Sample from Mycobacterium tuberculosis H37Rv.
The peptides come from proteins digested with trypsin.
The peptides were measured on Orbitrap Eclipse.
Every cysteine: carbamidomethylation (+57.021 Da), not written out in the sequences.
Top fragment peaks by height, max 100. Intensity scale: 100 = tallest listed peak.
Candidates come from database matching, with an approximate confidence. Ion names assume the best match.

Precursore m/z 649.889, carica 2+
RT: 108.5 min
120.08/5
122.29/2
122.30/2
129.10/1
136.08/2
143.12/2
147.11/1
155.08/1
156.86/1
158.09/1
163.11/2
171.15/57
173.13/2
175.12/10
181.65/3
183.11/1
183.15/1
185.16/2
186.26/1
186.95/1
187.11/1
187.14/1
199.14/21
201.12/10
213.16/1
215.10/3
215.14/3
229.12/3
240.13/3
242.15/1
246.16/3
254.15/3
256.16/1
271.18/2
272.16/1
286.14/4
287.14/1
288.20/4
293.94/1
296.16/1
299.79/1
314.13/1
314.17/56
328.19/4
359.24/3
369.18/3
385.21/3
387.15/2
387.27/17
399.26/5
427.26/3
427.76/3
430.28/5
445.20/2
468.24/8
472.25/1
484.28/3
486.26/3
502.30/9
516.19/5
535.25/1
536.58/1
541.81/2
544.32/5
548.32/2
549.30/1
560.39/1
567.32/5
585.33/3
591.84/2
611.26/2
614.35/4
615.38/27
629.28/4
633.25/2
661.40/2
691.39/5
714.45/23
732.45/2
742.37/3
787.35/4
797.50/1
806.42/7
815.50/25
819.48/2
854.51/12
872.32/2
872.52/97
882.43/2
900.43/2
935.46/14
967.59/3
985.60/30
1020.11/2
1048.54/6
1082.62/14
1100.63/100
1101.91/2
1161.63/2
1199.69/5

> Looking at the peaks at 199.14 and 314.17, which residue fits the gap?
The gap amounts to 115.03; the matching residue is aspartate (D) at residue mass 115.03.

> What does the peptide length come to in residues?
A total of 12 residues.

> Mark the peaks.
175.12: y1, 288.20: y2, 387.27: y3, 502.30: y4, 615.38: y5, 714.45: y6, 815.50: y7, 872.52: y8, 985.60: y9, 1100.63: y10, 1199.69: y11, 199.14: b2, 314.17: b3, 427.26: b4, 484.28: b5, 585.33: b6, 158.09: y1-NH3, 271.18: y2-NH3, 797.50: y7-H2O, 854.51: y8-H2O, 427.76: y8-H2O²⁺, 967.59: y9-H2O, 1082.62: y10-H2O, 541.81: y10-H2O²⁺, 591.84: y11-NH3²⁺, 296.16: b3-H2O, 567.32: b6-H2O, 171.15: a2, 399.26: a4, 173.13: internal-TV-CO, 183.11: internal-TV-H2O, 185.16: internal-VI-CO, 187.11: internal-VD-CO, 201.12: internal-TV, 213.16: internal-VI, 215.10: internal-VD, 229.12: internal-DL, 286.14: internal-DLG, 328.19: internal-VDL, 385.21: internal-VDLG

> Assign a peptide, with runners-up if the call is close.
VVDLGTVIDVLR, probability 0.99
Apparently also in the isolation window: ASLPSSDEIIEDFNAIAR, charge 3, m/z 649.99; its peaks: 246.16: y2, 359.24: y3, 430.28: y4, 544.32: y5, 691.39: y6, 787.35: b8, 806.42: y7, 900.43: b9, 935.46: y8, 1048.54: y9, 1161.63: y10